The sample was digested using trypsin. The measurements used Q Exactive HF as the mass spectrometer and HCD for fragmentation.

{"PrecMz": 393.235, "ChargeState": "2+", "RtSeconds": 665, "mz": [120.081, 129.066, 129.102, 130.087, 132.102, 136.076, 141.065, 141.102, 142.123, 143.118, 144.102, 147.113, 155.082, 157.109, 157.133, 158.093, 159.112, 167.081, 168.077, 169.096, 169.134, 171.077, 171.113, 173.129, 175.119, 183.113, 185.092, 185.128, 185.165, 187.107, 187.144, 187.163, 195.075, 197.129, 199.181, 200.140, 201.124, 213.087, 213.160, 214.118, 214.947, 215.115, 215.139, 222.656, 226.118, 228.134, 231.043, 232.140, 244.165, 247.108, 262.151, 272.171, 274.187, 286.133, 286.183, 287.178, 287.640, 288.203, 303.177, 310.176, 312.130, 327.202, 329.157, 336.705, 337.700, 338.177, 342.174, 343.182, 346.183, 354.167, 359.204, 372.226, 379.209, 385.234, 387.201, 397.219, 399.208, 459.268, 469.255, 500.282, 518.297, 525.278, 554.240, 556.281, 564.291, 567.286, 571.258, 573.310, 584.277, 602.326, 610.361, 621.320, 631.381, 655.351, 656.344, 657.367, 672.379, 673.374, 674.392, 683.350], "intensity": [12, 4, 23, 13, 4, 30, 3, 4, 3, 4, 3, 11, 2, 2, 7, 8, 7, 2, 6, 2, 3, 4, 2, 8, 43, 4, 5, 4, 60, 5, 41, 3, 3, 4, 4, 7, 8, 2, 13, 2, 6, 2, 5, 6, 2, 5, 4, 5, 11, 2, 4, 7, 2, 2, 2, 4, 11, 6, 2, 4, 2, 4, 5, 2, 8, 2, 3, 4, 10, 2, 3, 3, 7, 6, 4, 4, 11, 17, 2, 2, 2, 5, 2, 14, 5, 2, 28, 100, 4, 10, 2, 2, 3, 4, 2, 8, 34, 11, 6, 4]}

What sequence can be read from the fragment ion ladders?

The precursor at m/z 393.235 with charge 2+ has a neutral mass of 784.455 Da.

y-ion series, C-terminus onward, starting at 19.018 (water plus a proton):
y1 175.119: +156.101 = R
y2 232.140: +57.021 = G
y3 346.183: +114.043 = N
y4 459.268: +113.085 = L/I
y5 573.310: +114.042 = N
y6 672.379: +99.069 = V
From: last y ion; to: whole peptide (MH+); difference: 113.08 = L/I

Take a proton (1.007) as the start and read the b series from the N-terminus:
b2 213.160: +212.153 = possibly L/I + V
b3 327.202: +114.042 = N

The match is the peptide IVNINGR. Its calculated mass is 784.456 Da. These steps cannot tell L from I.

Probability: 0.99
Explained peaks:
157.109 y1-H2O
158.093 y1-NH3
175.119 y1
185.165 a2
213.160 b2
215.115 y2-NH3
232.140 y2
310.176 b3-NH3
327.202 b3
329.157 y3-NH3
346.183 y3
459.268 y4
556.281 y5-NH3
573.310 y5
655.351 y6-NH3
672.379 y6